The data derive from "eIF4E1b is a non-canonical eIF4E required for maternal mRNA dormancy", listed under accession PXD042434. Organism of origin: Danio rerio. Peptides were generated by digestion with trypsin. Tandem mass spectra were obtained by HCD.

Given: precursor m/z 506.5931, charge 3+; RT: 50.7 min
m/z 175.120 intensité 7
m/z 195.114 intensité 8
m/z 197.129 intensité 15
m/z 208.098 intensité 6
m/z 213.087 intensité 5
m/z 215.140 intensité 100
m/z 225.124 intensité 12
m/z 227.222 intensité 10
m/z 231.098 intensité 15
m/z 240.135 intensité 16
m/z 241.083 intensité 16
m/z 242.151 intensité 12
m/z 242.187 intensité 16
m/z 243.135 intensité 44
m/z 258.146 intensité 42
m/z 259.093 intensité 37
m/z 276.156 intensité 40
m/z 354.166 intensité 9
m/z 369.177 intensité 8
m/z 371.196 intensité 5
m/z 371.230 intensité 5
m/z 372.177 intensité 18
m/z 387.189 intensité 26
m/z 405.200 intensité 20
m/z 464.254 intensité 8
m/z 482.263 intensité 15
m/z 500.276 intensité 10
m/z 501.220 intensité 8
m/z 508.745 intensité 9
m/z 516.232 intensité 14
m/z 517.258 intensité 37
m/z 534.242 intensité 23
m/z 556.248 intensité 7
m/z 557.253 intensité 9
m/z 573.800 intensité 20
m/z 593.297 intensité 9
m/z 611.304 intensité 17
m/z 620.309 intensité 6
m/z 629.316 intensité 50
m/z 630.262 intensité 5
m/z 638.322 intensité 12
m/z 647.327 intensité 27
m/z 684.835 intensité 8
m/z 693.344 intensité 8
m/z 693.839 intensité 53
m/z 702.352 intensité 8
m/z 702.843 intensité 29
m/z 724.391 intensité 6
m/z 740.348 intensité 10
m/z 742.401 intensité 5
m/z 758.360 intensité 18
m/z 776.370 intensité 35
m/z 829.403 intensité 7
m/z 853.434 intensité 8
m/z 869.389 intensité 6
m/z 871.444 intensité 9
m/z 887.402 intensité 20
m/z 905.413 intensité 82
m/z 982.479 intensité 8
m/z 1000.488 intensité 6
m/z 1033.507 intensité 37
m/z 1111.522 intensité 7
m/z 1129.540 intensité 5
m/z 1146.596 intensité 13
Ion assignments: y2 +EK 276.156 | y3 +E 405.200 | y4 +E 534.242 | y5 +L 647.327 | y6 +E 776.370 | y7 +E 905.413 | y8 +K 1033.507 | y8++ 517.258 | y9 +L 1146.596 | y9++ 573.800 | y10++ +E 638.322 | y11++ +Q(deam) 702.843 | b2 +LQ(deam) 243.135 | b3 +E 372.177 | b6 +LKE 742.401 | b7 +E 871.444 | y2-H2O 258.146 | y3-H2O 387.189 | y4-H2O 516.232 | y5-H2O 629.316 | y6-H2O 758.360 | y7-H2O 887.402 | y8-NH3++ 508.745 | y11-H2O++ 693.839 | b2-H2O 225.124 | b3-H2O 354.166 | b6-H2O 724.391 | b7-H2O 853.434 | a2 215.140 | int(Q(deam)E-CO) 231.098 | int(Q(deam)E-H2O) 241.083 | int(LK) 242.187 | int(Q(deam)E) 259.093 | int(ELK) 371.230 | int(Q(deam)ELK) 500.276 | int(EELE) 501.220
Ranking:
  LQ(deam)ELKEELEEEK: 0.98
Modified residues: deamidation on Q2
Elemental formula: C65H108N14O27
Precursor error: +4.4 ppm
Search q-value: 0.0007
From protein: Eukaryotic translation initiation factor 4E-binding protein 3-like (eif4ebp3l, Q98TT6)
Residues: 88-99
Taxon: Danio rerio
Observed mass: 1516.757 Da